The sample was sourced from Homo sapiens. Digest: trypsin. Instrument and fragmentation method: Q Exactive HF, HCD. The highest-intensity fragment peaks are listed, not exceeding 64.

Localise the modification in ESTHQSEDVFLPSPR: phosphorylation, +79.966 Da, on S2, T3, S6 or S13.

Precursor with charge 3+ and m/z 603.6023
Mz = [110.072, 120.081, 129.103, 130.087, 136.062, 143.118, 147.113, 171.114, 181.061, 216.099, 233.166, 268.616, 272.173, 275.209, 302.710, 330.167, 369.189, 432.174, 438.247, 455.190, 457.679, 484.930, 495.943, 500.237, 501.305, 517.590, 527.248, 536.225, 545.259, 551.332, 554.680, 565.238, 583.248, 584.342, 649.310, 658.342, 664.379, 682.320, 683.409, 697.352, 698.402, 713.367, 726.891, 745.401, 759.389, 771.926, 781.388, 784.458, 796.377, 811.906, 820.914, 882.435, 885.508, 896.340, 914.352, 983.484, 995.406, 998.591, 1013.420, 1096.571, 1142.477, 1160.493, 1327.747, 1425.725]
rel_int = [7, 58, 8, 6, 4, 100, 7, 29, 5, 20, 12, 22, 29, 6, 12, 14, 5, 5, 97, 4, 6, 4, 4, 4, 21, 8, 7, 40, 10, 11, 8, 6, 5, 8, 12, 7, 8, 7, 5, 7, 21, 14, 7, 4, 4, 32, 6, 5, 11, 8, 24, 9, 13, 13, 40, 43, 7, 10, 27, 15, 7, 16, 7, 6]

The assignment to S13 agrees with y_4+ at 536.225, b_8+ at 914.352 and b_9+ at 1013.420, while the assignment to S6 does not. The observation of y_4+ at 536.225, b_8+ at 914.352 and b_9+ at 1013.420 is consistent with S13 and inconsistent with T3. S13 accounts for y_4+ at 536.225, b_8+ at 914.352 and b_9+ at 1013.420, which S2 cannot do. So it is S13: ESTHQSEDVFLPS[+79.9663]PR.

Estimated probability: 99%
Identified fragments: 110.072 = imm(H), 120.081 = imm(F), 216.099 = int. QS, 268.616 = y_4++, 272.173 = y_2+, 438.247 = y_4-H3PO4+, 455.190 = b_4+, 457.679 = b_8++, 536.225 = y_4+, 551.332 = y_5-H3PO4+, 565.238 = b_5-H2O+, 583.248 = b_5+, 649.310 = y_5+, 697.352 = y_12-H3PO4++, 698.402 = y_6-H3PO4+, 796.377 = y_6+, 896.340 = b_8-H2O+, 914.352 = b_8+, 995.406 = b_9-H2O+, 1013.420 = b_9+, 1142.477 = b_10-H2O+, 1160.493 = b_10+